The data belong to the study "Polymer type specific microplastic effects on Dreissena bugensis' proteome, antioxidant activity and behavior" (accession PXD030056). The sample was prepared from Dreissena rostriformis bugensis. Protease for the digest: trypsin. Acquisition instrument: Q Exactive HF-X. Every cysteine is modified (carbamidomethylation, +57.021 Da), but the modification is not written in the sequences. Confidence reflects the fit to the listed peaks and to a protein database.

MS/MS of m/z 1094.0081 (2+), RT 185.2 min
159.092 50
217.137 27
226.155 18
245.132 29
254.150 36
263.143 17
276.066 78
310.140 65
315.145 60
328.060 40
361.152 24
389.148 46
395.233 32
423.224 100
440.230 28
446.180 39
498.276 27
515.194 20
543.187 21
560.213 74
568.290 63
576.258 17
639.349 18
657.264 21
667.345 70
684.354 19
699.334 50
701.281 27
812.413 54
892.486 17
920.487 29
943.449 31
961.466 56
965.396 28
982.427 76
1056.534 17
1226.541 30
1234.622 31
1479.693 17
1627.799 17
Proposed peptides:
* CDIGNPPDIPFPGVWQMIM - high, 90%
Molecular formula: C99H147N23O27S3
Theoretical neutral mass: 2185.9999 Da
Error: +0.8 ppm
Explained intensity: 64%
Bonds covered: 8 of 18
Protein match: NodB homology domain-containing protein (DPMN_078222, A0A9D3YNE7)
Position in protein: 199-217
Peptide ends: one end was not made by the enzyme
Assignments:
159.092 50 imm. W
217.137 27 ?
226.155 18 ?
245.132 29 y2-H2O
254.150 36 int(PGV)
263.143 17 y2
276.066 78 b2
310.140 65 int(PPD)
315.145 60 ?
328.060 40 ?
361.152 24 a3
389.148 46 b3
395.233 32 ?
423.224 100 int(PPDI)
440.230 28 int(PGVW)
446.180 39 ?
498.276 27 ?
515.194 20 ?
543.187 21 b5-NH3
560.213 74 b5
568.290 63 int(PGVWQ)
576.258 17 ?
639.349 18 ?
657.264 21 b6
667.345 70 int(PPDIPF)
684.354 19 int(PFPGVW)
699.334 50 ?
701.281 27 ?
812.413 54 ?
892.486 17 ?
920.487 29 ?
943.449 31 ?
961.466 56 y8
965.396 28 b9-NH3
982.427 76 b9
1056.534 17 ?
1226.541 30 b11
1234.622 31 ?
1479.693 17 b14
1627.799 17 y14